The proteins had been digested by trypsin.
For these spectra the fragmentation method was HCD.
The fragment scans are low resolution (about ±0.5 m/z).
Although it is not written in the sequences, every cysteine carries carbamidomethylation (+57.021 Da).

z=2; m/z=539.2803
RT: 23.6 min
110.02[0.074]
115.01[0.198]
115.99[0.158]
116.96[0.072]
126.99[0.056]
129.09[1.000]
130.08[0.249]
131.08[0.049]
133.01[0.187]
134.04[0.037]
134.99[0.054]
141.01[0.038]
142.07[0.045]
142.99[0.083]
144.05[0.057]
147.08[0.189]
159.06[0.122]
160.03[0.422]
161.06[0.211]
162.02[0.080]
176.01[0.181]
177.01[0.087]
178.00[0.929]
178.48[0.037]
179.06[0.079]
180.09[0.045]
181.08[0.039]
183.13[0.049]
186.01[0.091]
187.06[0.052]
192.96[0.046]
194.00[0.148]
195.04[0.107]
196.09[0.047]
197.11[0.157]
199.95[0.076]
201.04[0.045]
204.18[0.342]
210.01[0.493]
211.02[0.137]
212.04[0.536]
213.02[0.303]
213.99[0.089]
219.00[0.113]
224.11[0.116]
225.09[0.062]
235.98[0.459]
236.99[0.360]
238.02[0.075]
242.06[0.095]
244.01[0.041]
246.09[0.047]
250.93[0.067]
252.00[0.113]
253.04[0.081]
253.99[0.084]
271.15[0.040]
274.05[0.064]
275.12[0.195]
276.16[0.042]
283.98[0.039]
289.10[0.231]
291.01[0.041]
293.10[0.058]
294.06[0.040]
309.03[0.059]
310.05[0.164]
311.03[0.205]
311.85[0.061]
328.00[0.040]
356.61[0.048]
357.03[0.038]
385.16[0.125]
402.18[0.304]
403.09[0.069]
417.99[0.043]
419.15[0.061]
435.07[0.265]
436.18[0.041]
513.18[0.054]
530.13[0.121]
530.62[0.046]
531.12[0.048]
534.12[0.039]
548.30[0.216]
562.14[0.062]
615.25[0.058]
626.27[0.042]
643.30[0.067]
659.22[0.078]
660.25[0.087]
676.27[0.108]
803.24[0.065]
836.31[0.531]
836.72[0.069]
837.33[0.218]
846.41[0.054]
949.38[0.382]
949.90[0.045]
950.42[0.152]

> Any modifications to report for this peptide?
Negative.

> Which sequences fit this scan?
KLCQLCAGK [almost certain, 99%]

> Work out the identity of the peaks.
147.08 [y1] | 204.18 [y2] | 275.12 [y3] | 435.07 [y4] | 548.30 [y5] | 676.27 [y6] | 836.31 [y7] | 949.38 [y8] | 242.06 [b2] | 402.18 [b3] | 643.30 [b5] | 129.09 [y1-18] | 186.01 [y2-18] | 224.11 [b2-18] | 385.16 [b3-17] | 513.18 [b4-17] | 626.27 [b5-17] | 846.41 [a7] | 403.09 [b3 M+1] | 436.18 [y4 M+1]

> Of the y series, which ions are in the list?
y1, y2, y3, y4, y5, y6, y7 and y8.

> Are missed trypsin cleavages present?
The chain stayed uncut after K1, which makes 1.

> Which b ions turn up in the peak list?
b2, b3 and b5.